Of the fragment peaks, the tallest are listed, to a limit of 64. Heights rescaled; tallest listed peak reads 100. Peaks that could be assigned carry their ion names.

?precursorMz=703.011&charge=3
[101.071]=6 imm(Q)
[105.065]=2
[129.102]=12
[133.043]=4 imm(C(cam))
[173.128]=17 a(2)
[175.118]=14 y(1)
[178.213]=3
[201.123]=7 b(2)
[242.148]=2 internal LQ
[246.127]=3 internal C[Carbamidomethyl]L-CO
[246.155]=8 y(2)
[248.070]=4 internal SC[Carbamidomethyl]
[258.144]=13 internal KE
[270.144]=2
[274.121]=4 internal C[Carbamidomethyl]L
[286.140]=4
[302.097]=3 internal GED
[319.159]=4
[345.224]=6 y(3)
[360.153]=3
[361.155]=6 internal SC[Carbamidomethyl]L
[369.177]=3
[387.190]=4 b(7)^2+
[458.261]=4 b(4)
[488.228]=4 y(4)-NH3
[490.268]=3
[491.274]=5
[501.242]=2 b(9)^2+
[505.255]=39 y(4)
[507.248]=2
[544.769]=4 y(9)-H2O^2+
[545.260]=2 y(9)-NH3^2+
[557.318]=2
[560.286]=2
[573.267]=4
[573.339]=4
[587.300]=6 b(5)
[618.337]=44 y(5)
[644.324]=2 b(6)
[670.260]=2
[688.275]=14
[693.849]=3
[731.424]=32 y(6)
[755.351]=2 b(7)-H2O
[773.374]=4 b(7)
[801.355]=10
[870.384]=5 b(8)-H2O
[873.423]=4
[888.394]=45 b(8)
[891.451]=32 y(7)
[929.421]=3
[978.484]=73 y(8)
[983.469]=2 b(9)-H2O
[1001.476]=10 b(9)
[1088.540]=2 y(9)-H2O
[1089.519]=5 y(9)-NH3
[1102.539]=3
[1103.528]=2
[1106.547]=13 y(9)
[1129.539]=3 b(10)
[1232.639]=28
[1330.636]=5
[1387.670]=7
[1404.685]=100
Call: SIKEEGEDLQSC[Carbamidomethyl]LIC[Carbamidomethyl]VAR
Probability: 0.99
Mods: carbamidomethylation on C12 and carbamidomethylation on C15
Monoisotopic mass: 2106.0085 Da
Explained intensity: 65%
Backbone bonds with an ion: 15 of 17
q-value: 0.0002

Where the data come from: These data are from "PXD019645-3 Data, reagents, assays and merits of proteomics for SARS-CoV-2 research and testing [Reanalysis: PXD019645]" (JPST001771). Sample conditions: material: cells. Proteins were cut into peptides with trypsin. Acquisition was done on Orbitrap Fusion Lumos.